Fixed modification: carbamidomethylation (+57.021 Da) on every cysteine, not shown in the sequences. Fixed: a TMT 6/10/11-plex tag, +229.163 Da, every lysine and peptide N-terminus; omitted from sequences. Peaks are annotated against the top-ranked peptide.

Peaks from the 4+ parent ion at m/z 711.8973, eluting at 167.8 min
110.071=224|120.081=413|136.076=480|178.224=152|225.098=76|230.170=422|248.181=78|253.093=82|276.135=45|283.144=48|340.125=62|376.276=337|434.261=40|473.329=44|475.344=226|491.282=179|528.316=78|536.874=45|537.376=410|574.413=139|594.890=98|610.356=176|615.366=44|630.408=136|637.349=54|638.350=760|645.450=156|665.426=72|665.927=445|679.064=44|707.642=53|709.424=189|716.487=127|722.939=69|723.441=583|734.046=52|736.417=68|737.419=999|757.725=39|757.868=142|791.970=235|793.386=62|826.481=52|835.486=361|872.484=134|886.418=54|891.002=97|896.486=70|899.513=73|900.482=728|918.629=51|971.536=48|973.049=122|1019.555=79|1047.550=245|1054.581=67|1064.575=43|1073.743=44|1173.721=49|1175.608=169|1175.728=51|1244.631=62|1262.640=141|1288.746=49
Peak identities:
- y1+, 376.276
- y2+, 475.344
- y3+, 574.413
- y4+, 645.450
- y5+, 716.487
- y6+, 1073.743
- y6++, 537.376
- y7++, 594.890
- y8++, 630.408
- y9++, 665.927
- y10++, 723.441
- y11++, 791.970
- y11+++, 528.316
- y12++, 835.486
- y13++, 899.513
- y14++, 973.049
- y15++, 1054.581
- y16+++, 736.417
- b2+, 434.261
- b3+, 491.282
- b4+, 638.350
- b5+, 737.419
- b6+, 900.482
- b7+, 1047.550
- b8+, 1175.608
- b9+, 1262.640
- b11++, 757.868
- b12++, 793.386
- b14++, 886.418
- b16+++, 734.046
- b17+++, 757.725
- y12-H2O++, 826.481
- y13-NH3++, 891.002
- b9-H2O+, 1244.631
- a4+, 610.356
- a5+, 709.424
- a6+, 872.484
- a7+, 1019.555
- parent-NH3++++, 707.642
- int SH, 225.098
- int HD, 253.093
- int FQ, 276.135
- int SHD, 340.125
- int AADK, 615.366
- imm(H), 110.071
- imm(F), 120.081
- imm(Y), 136.076
- cleaved tag, 230.170
Match: GFGFVYFQSHDAADKAAVVK
ID confidence: firm, 99%
Formula: C125[13C]12H205N28[15N]3O34
Calculated mass: 2843.5579 Da
Matched intensity: 91%
Backbone bonds with an ion: 18 of 19
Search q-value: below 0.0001
From protein: Heterogeneous nuclear ribonucleoprotein A0 (Hnrnpa0, Q9CX86)
Residues whose order the peaks leave open: G1-F2

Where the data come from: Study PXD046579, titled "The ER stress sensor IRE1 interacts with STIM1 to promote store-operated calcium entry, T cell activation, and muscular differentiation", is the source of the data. Taxon: Mus musculus. Sample conditions: strain: mouse embryonic fibroblasts; material: cells; medium: 25 mM glucose medium; extract: Fe-NTA phosphopeptide enrichment; mixed genotypes: IRE1 knockout and IRE1 knockout with IRE1-HA re-expression. The peptides come from proteins digested with trypsin. Instrument and fragmentation method: Orbitrap Fusion Lumos, HCD.